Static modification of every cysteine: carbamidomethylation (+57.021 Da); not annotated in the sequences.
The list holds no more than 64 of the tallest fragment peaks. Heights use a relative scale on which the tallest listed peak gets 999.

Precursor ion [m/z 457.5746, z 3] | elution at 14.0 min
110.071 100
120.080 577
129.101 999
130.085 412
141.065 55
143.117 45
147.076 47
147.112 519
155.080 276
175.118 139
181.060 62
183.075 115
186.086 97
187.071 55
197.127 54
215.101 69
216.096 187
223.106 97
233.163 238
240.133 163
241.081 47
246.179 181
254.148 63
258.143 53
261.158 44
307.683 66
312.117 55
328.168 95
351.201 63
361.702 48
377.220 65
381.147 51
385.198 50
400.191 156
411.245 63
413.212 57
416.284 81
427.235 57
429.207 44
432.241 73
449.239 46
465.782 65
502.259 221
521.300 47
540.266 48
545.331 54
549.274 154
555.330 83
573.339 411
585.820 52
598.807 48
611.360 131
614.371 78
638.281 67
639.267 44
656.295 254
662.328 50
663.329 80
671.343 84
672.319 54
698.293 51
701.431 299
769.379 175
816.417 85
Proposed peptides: {"[Glu->pyro-Glu]-EAEEKEKEGIVK": "40%"}
Observed mass: 1369.702 Da
Fragment annotation: 129.101 (y1-H2O) | 147.112 (y1) | 130.085 (y1-NH3) | 155.080 (a2) | 246.179 (y2) | 183.075 (b2) | 416.284 (y4) | 465.782 (y8++) | 312.117 (b3) | 545.331 (y5) | 585.820 (y10-H2O++) | 698.293 (b6) | 521.300 (y9-H2O++)

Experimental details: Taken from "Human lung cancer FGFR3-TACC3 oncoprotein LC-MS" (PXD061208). Taxon: Homo sapiens. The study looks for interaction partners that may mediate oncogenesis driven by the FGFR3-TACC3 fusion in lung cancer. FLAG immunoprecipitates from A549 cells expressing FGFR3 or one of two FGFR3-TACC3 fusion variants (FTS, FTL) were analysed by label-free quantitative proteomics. Protein digestion was performed with trypsin. Mass spectrometer Orbitrap Exploris 480, fragmentation HCD.